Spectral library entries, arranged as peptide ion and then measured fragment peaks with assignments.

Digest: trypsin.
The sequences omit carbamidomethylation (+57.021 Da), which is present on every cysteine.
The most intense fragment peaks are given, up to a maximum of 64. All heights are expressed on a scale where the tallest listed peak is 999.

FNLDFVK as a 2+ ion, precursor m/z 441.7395
120.081	999 <Imm-F>
86.096	165 <Imm-L/I>
147.113	118 <y1>
70.065	106
84.081	74 <Imm-K-17>
217.097	69
130.086	65 <y1-17>
262.118	62 <b2>
129.102	55 <y1-18>
393.249	51 <y3>
245.092	43 <b2-17>
159.091	41
621.360	41 <y5>
508.276	40 <y4>
735.399	39 <y6>
246.181	39 <y2>
228.134	36 <internal NL>
72.081	35 <Imm-V>
376.186	31 <internal LDF>
343.161	30 <internal NLD>
244.166	29
718.373	28 <y6-17>
473.206	21 <b4-17>
294.180	19
330.181	17
234.123	17 <a2>
490.229	17 <b4>
263.102	17 <internal DF>
219.149	15
175.086	15
235.108	14 <internal DF-28>
165.102	13
Match probability: 0.99

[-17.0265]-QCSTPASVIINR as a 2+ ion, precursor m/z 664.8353
869.520	999 <y8>
136.076	346
272.069	289 <b2>
701.431	281 <y6>
515.331	253 <y4>
283.142	224
442.136	195 <b4-18>
244.075	194 <a2>
402.244	167 <y3>
171.076	162
175.119	162 <y1>
120.081	155
289.162	147 <y2>
129.066	146
311.139	125
614.398	121 <y5>
916.507	118
341.091	117 <b3-18>
169.097	116 <internal PA>
129.102	112
141.102	112 <internal PA-28>
250.082	101
424.129	66
92.432	64
181.060	64
772.462	62 <y7>
337.187	62
110.071	55
161.092	55
815.474	47
1015.575	47
101.071	47 <Imm-Q>
839.367	46
869.358	43
238.120	40
414.143	40
355.198	39 <internal PASV>
143.082	38
130.086	37
852.491	36 <y8-17>
540.663	35
740.302	34
268.090	34
216.134	32
1107.684	32
173.129	31
219.150	30
201.124	27
379.336	27
208.975	25
Match probability: 0.99

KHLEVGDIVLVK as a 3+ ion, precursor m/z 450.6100
147.113	999 <y1>
129.102	990 <y1-18>
120.081	693
458.334	660 <y4>
213.159	593 <internal IV>
246.181	589 <y2>
130.086	559 <y1-17>
110.071	502 <Imm-H>
215.139	441 <internal LE-28>
185.165	428 <internal IV-28>
359.265	424 <y3>
197.128	423
102.055	338 <Imm-E>
779.406	338 <b7>
201.124	296 <internal EV-28>
743.469	294 <y7>
231.126	285
385.208	278 <internal VGDI>
183.149	272
508.289	265 <b4>
266.160	245 <b2>
251.150	205 <internal HL>
98.984	190
249.134	181 <b2-17>
129.066	177
408.187	176
379.245	168 <b3>
136.076	155
362.181	151 <internal HLE-18>
571.417	143 <y5>
286.139	141 <internal EVG>
491.250	141
892.487	139 <b8>
229.119	135 <internal EV>
243.134	130 <internal LE>
279.146	129
498.293	127
686.441	125 <y6>
159.112	108
217.107	78
211.144	77
326.244	76 <internal IVL>
183.113	74
261.157	70
380.193	69 <internal HLE>
390.202	69 <b7(2+)>
173.129	69
166.061	67
328.185	67 <internal DIV>
175.119	65
141.102	64
143.118	62
441.270	60 <internal DIVL>
901.479	59
377.192	59
771.386	58
101.071	58
104.053	56
592.292	55
607.357	55 <b5>
228.169	52 <y2-18>
762.373	50 <b7-17>
127.050	47
225.124	46 <internal LE-18>
Match probability: 0.99

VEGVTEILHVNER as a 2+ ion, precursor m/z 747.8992
1110.569	999 <y9>
767.410	812 <y6>
654.331	798 <y5>
286.139	766 <b3>
201.124	763 <a2>
229.118	619 <b2>
129.102	303
110.071	277 <Imm-H>
880.482	244 <y7>
1009.526	216 <y8>
143.117	204
418.204	189 <y3>
1093.529	184
120.081	176
1233.550	173
244.165	172
728.373	163 <b7>
1398.660	161
125.156	156
244.094	154 <internal NE>
136.076	153
261.145	147
103.939	142
182.744	139
398.142	135
183.016	126
147.112	124
168.254	124
130.569	121
Match probability: 0.99

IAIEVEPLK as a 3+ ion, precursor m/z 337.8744
86.096	999 <Imm-L/I>
102.055	639 <Imm-E>
72.081	607 <Imm-V>
84.044	493 <Imm-E-18>
84.081	337 <Imm-K-17>
120.081	312
147.113	300 <y1>
129.102	280 <y1-18>
101.060	233
185.129	127 <b2>
92.424	121
130.086	120 <y1-17>
183.149	111
357.250	93 <y3>
234.039	89
427.254	89 <b4>
243.134	79 <internal IE>
260.198	78 <y2>
136.076	77
294.185	76
345.435	73
786.976	73
298.213	71 <b3>
262.792	63
188.001	61
126.374	60
72.377	49
Match probability: 0.99

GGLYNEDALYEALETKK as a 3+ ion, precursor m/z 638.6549
136.076	999 <Imm-Y>
682.334	486
519.270	276
981.526	218 <y8>
244.093	194 <internal NE>
1046.426	178
228.135	156 <b3>
1117.454	145
818.465	142 <y7>
689.420	129 <y6>
795.418	115
249.159	103 <internal LY-28>
1280.675	98 <y11>
278.113	90 <internal YN>
376.256	89 <y3>
1094.615	84 <y9>
133.061	75
653.305	75
448.236	74
800.462	67
505.301	67 <y4>
175.119	66
359.120	65 <internal NED>
430.157	63 <internal NEDA>
618.383	56 <y5>
233.092	56
216.098	51 <internal NE-28>
723.370	51
1165.645	50 <y10>
230.150	49 <internal TK>
147.113	46 <y1>
275.208	44 <y2>
870.431	43
1230.546	40
1033.498	40
293.113	39 <internal YE>
1203.558	39
143.118	38
413.131	37
157.134	36
261.087	36
1231.524	30
226.082	25 <internal NE-18>
522.185	24 <internal YNED>
193.097	24
261.156	23
300.155	23 <internal DAL>
431.208	23
316.116	23 <internal EDA>
689.302	23
407.156	23 <internal YNE>
1202.558	23
200.139	23 <a3>
1166.665	22
1409.707	22 <y12>
363.203	21
288.203	20
931.394	19
277.155	19 <internal LY>
1410.728	19
933.421	18
297.157	18
187.071	18 <internal DA>
543.240	17
Match probability: 0.99